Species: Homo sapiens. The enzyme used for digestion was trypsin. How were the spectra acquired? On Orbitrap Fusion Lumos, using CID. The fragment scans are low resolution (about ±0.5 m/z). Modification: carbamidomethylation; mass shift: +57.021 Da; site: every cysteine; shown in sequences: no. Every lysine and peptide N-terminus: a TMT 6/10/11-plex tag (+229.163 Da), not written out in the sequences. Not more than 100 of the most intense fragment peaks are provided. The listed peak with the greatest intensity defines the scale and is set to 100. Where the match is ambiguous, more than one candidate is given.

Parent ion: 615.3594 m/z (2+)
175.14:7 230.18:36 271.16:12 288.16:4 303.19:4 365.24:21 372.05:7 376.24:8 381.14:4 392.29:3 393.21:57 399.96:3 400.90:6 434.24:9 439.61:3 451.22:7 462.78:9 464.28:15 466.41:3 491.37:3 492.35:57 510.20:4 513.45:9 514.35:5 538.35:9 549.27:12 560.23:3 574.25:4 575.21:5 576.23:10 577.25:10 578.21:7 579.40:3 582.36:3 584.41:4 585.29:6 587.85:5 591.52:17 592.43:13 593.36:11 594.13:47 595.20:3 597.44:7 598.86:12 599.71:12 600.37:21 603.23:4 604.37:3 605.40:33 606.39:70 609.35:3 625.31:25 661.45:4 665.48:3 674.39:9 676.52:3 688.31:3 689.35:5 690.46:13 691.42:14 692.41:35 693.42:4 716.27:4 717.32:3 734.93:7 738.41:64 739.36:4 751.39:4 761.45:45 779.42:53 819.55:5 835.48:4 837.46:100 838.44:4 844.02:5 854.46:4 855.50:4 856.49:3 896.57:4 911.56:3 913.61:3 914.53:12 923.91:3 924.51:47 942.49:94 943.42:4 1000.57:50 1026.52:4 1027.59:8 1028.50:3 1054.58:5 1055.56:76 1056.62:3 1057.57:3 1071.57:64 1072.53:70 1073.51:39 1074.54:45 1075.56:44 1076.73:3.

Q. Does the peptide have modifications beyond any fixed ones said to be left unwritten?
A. No.

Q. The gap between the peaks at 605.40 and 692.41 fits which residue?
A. Delta = 87.01; match: serine (S) (residue mass 87.03).

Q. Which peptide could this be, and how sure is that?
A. YVLSSYLR
Est. probability: 99%

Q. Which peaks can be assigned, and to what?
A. 175.14 [y1], 288.16 [y2], 451.22 [y3], 538.35 [y4], 625.31 [y5], 738.41 [y6], 837.46 [y7], 393.21 [b1], 492.35 [b2], 605.40 [b3], 692.41 [b4], 779.42 [b5], 942.49 [b6], 1055.56 [b7], 271.16 [y2-NH3], 434.24 [y3-NH3], 819.55 [y7-H2O], 674.39 [b4-H2O], 761.45 [b5-H2O], 924.51 [b6-H2O], 365.24 [a1], 464.28 [a2], 577.25 [a3], 751.39 [a5], 914.53 [a6], 1027.59 [a7], 606.39 [prec-H2O++], 693.42 [b4 isotope], 739.36 [y6 isotope], 838.44 [y7 isotope], 943.42 [b6 isotope], 1056.62 [b7 isotope]

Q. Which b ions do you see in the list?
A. b1, b2, b3, b4, b5, b6 and b7.

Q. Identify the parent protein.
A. DNA replication complex GINS protein SLD5 (GINS4, Q9BRT9), residues 87 to 94.

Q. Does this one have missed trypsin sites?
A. No.